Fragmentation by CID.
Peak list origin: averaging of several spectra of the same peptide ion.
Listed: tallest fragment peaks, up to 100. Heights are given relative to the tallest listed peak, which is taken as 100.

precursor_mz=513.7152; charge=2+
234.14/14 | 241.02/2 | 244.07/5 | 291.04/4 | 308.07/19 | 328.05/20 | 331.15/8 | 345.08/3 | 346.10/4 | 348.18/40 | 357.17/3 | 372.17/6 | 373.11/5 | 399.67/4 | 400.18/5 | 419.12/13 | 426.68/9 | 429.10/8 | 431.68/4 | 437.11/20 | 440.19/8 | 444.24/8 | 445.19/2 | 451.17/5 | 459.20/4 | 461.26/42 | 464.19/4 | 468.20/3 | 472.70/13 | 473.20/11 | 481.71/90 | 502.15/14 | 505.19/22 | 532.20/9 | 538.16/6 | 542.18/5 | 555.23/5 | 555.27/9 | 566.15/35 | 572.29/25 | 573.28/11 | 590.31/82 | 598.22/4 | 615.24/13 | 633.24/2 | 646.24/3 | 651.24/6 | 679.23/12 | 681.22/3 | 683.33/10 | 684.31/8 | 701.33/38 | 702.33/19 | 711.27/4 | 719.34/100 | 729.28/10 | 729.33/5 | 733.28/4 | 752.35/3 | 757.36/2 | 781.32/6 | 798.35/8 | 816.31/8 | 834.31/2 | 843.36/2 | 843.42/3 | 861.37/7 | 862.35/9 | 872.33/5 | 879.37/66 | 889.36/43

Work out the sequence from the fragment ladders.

Since the precursor at m/z 513.7152 has charge 2+, its neutral mass is 1025.416 Da.

Stepping through the y ions from the C-terminus, beginning from water plus a proton (19.018):
y2 234.14: +215.12 = a gap that fits K + S (order open)
y3 348.18: +114.04 = N
y4 461.26: +113.08 = L/I
y5 590.31: +129.05 = E
y6 719.34: +129.03 = E
y ion 879.37: +160.03 = a gap that fits C + G (order open)
The whole peptide (MH+) lies 147.05 above the last y ion, matching M(+15.99)

b ladder, starting at 1.007 for a proton, read from the N-terminus:
b ion 308.07: +307.06 = an unread stretch
b ion 437.11: +129.04 = E
b ion 566.15: +129.04 = E
b ion 679.23: +113.08 = L/I
Gap between the last b ion and the whole peptide (MH+, less water): 329.18 = an unread stretch

So far the sequence reads M(ox)<gap 160.03>EELN<gap 215.12>, with masses in place of the unread parts. Any L could be I.

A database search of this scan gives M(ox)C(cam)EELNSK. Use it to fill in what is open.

Gap 160.03 -> C(cam) (160.031)
Gap 215.12 -> SK (215.127)
Peptide mass: 1025.416 Da (calculated).

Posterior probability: 99%
Identified fragments: {"y2+": 234.14, "b2-CH4SO+": 244.07, "b2+": 308.07, "y3-NH3+": 331.15, "y3+": 348.18, "int(ELN)": 357.17, "int(EEL)": 372.17, "b3-CH4SO+": 373.11, "int(C(cam)EE)": 419.12, "b3+": 437.11, "y7++": 440.19, "y4-NH3+": 444.24, "y4+": 461.26, "p-CH4SO++": 481.71, "b4-CH4SO+": 502.15, "p-NH3++": 505.19, "int(C(cam)EEL)": 532.20, "a4+": 538.16, "b4+": 566.15, "y5-H2O+": 572.29, "y5-NH3+": 573.28, "y5+": 590.31, "b5-CH4SO+": 615.24, "a5+": 651.24, "b5+": 679.23, "y6-H2O+": 701.33, "y6-NH3+": 702.33, "y6+": 719.34, "b6-CH4SO+": 729.28, "b7-CH4SO+": 816.31, "y7-H2O+": 861.37, "y7-NH3+": 862.35, "y7+": 879.37}